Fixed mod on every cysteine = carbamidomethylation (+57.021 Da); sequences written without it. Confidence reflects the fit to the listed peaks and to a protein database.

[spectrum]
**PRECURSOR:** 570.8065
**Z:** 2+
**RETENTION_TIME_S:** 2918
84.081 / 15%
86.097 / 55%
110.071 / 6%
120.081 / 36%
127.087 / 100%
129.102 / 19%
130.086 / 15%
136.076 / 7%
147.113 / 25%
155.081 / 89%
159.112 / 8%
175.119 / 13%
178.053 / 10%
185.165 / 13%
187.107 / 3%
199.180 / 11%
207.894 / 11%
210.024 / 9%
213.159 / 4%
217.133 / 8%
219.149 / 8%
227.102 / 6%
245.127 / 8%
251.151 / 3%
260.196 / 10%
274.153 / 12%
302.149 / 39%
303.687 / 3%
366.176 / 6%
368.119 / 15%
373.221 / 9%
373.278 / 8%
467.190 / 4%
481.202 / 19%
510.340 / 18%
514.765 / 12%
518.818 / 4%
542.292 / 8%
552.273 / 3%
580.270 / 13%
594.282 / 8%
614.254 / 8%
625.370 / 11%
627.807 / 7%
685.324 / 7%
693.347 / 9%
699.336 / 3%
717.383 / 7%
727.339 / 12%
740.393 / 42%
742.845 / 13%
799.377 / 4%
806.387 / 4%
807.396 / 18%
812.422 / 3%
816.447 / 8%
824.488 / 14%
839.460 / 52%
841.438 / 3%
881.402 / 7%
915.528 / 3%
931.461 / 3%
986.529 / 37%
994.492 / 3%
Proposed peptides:
1) GPFVDDHLLK	very high, 99%
Modifications: none
Molecular formula: C53H81N13O15
Theoretical neutral mass: 1139.5975 Da
Mass error: +0.8 ppm
Share of listed intensity explained: 70%
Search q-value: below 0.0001
Protein: Small ribosomal subunit protein uS19 (rpsS, A0A9R0NRB4)
Taxon: Amycolatopsis mediterranei
Neutral mass: 1139.598 Da
Stretches of unproven order: none
Labelled peaks:
- 84.08: imm. K-NH3
- 86.10: imm. L/I
- 110.07: imm. H
- 120.08: imm. F
- 127.09: a2+
- 129.10: y1-H2O+
- 130.09: y1-NH3+
- 147.11: y1+
- 155.08: b2+
- 217.13: int(PF-CO)
- 245.13: int(PF)
- 251.15: int(HL)
- 260.20: y2+
- 274.15: a3+
- 302.15: b3+
- 366.18: int(DHL)
- 368.12: int(DDH)
- 373.28: y3+
- 467.19: int(VDDH)
- 481.20: int(DDHL)
- 510.34: y4+
- 542.29: y9++
- 625.37: y5+
- 740.39: y6+
- 839.46: y7+
- 986.53: y8+
- 994.49: b9+

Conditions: The biological material was derived from Amycolatopsis mediterranei S699. Recorded for this sample: material: cells. Digestion enzyme: trypsin. MS used: Q Exactive.